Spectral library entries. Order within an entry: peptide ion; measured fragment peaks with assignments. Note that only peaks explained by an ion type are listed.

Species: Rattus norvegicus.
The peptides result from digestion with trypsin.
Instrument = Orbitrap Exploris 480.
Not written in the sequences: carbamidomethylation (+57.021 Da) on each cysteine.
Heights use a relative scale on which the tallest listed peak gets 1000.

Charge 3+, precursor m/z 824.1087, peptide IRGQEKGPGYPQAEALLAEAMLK
127.086;118(b2-NH3++) 129.102;880(y1-H2O)
136.076;801(Y immonium) 147.113;462(y1)
155.081;162(GP internal) 185.128;73(AL internal)
198.124;70(PQ-CO internal) 201.086;136(AE internal)
212.103;70(GPG internal) 226.118;387(PQ internal)
253.166;97(b2-NH3) 260.197;256(y2)
270.194;87(b2) 272.124;99(AEA internal)
297.156;155(PQA internal) 375.166;71(GPGY internal)
391.238;120(y3) 426.198;122(PQAE internal)
455.272;80(b4) 497.234;121(PQAEA internal)
584.315;260(b5) 591.319;139(y5)
610.321;125(PQAEAL internal) 662.356;212(y6)
712.410;237(b6) 769.431;204(b7)
775.440;285(y7) 888.525;174(y8)
923.502;151(b9) 959.563;233(y9)
1058.573;1000(a10) 1086.569;932(b10)
1159.639;374(y11) 1283.689;117(a12)
1287.690;132(y12) 1311.682;154(b12)
1354.721;131(a13) 1382.713;91(b13)
1384.749;668(y13) 1511.760;158(b14)
1582.797;248(b15) 1695.882;274(b16)
1808.966;97(b17) 1880.002;96(b18)
2009.042;117(b19) 2080.074;61(b20)
Estimated confidence: 99%

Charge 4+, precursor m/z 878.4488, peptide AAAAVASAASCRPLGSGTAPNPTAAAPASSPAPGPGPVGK
129.102;81(y1-H2O) 141.102;92(AP-CO internal)
143.082;91(b2) 147.113;28(y1)
169.097;182(AP internal) 171.113;62(AV internal)
181.097;74(PT-H2O internal) 199.108;28(PT internal)
204.134;53(y2) 212.103;162(PN internal)
214.119;260(b3) 226.119;26(APG internal)
240.134;113(AAP internal) 242.150;60(AAV internal)
252.134;55(PGP internal) 256.129;55(PAS internal)
257.161;73(a4) 270.145;49(TAP internal)
283.141;27(APN internal) 285.156;324(b4)
311.172;30(AAAP internal) 313.187;114(AAAV internal)
341.182;95(PTAA internal) 343.161;48(PASS internal)
356.229;97(a5) 384.224;236(b5)
400.256;26(y4) 410.204;38(PNPT internal)
412.219;49(PLGSG internal) 427.266;42(a6)
455.261;109(b6) 481.242;27(PNPTA internal)
505.277;26(PGPGPV internal) 511.250;26(PASSPA internal)
524.282;62(b7-H2O) 542.292;60(b7)
552.277;62(PNPTAA internal) 554.328;59(y6)
613.331;62(b8) 708.404;546(y8)
779.445;46(y9) 827.411;39(b19-NH3++)
875.924;45(b20-NH3++) 876.491;39(y10)
963.527;87(y11) 1050.559;131(y12)
1087.527;49(b12) 1121.596;43(y13)
1218.648;1000(y14) 1297.673;29(b14)
1360.721;39(y16) 1431.758;25(y17)
1581.792;33(b18-H2O) 1599.787;41(b18)
1670.825;102(b19) 1881.923;61(b21)
Estimated confidence: 99%